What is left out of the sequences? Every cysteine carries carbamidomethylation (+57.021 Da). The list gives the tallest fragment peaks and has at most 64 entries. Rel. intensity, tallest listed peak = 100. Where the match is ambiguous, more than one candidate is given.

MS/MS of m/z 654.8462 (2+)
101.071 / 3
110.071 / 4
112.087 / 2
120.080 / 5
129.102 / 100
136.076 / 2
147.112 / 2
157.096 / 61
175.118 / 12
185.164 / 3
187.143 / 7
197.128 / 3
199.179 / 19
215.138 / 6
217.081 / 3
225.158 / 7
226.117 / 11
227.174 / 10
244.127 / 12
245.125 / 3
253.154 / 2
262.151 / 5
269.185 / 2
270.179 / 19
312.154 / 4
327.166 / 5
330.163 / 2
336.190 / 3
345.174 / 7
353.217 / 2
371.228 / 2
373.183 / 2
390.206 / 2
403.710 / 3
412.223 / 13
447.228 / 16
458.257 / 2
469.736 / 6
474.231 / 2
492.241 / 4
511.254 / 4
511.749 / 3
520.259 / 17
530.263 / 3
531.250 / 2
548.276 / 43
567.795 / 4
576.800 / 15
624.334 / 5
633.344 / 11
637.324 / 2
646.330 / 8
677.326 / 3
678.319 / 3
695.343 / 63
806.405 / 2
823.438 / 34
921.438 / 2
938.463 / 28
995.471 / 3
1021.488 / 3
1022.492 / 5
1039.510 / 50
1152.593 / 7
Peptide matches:
1. [+43.0058]-IITDKFTGQSR (very likely, 90%)
Modifications: carbamylation on the N-terminus; Chemical formula: C56H93N17O19; Bonds covered: 10 of 10; Neutral mass: 1307.678 Da
Fragment matches: 175.118: y1; 262.151: y2; 390.206: y3; 447.228: y4; 548.276: y5; 695.343: y6; 823.438: y7; 412.223: y7^2; 938.463: y8; 469.736: y8^2; 1039.510: y9; 520.259: y9^2; 1152.593: y10; 576.800: y10^2; 157.096: b1; 270.179: b2; 371.228: b3; 567.795: b10^2; 245.125: y2-17; 373.183: y3-17; 530.263: y5-18; 531.250: y5-17; 678.319: y6-17; 806.405: y7-17; 403.710: y7-17^2; 921.438: y8-17; 1022.492: y9-17; 511.254: y9-18^2; 511.749: y9-17^2; 353.217: b3-18; 129.102: a1; 646.330: prec-17^2; 187.143: int IT-28; 197.128: int IT-18; 215.138: int IT; 217.081: int TD; 244.127: int DK; 312.154: int ITD-18; 327.166: int TDK-18; 330.163: int ITD; 345.174: int TDK; 458.257: int ITDK; 492.241: int TDKF; 101.071: immonium Q; 112.087: immonium R-17; 120.080: immonium F

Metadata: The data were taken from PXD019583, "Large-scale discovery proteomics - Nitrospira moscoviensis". The origin of the sample is Nitrospira moscoviensis. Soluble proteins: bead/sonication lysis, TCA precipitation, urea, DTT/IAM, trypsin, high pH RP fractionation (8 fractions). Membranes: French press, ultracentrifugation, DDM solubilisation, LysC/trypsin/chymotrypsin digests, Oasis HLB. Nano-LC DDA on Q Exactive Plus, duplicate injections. The sample: run type: fraction series; strain: M-1; genome: NZ_CP011801.1; material: cells; medium: NOB mineral salts medium with nitrite; setting: membrane bioreactor, steady state; extract: soluble protein fraction, high pH reversed-phase fractionated; fraction: high pH fraction 6. Digestion of the proteins employed trypsin.